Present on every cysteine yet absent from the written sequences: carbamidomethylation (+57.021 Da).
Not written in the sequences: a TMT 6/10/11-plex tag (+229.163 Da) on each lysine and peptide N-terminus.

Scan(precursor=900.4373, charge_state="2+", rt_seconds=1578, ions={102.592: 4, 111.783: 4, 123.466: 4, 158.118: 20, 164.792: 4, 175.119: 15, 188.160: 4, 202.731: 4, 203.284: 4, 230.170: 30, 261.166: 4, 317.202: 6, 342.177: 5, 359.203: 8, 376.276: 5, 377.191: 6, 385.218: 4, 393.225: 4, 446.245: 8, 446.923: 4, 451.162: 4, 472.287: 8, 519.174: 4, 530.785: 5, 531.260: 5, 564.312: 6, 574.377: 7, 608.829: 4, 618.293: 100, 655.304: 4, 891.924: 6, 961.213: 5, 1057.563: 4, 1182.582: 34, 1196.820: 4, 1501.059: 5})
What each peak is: {"175.119": "y1 +R", "359.203": "y3 +PS", "472.287": "y4 +L", "1182.582": "y11", "317.202": "b1 +S", "446.245": "b2 +E", "618.293": "b4 +GD", "342.177": "y3-NH3", "891.924": "p-NH3(2+)", "230.170": "whole tag"}
Hits:
1. SEGDPSNGPEELPSR (very likely)
Mods: only the fixed ones
Calculated monoisotopic mass: 1798.8536 Da
Matched intensity: 63%
Bonds covered: 6 of 14
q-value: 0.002
Precursor neutral mass: 1798.860 Da
Stretches of unproven order: G3-D4, P5-E11, P13-S14

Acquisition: The biological material was derived from Mus musculus. Conditions of this sample: strain: C57BL/6 background; material: tibialis anterior muscle; health: mixed: healthy and Duchenne muscular dystrophy models; time: 80 weeks of age; multiplexed genotypes: wild type, mdx, mdx52 (3 mice each); fraction: IEF fraction 08. Proteins were digested with trypsin. These are HCD spectra acquired on Q Exactive.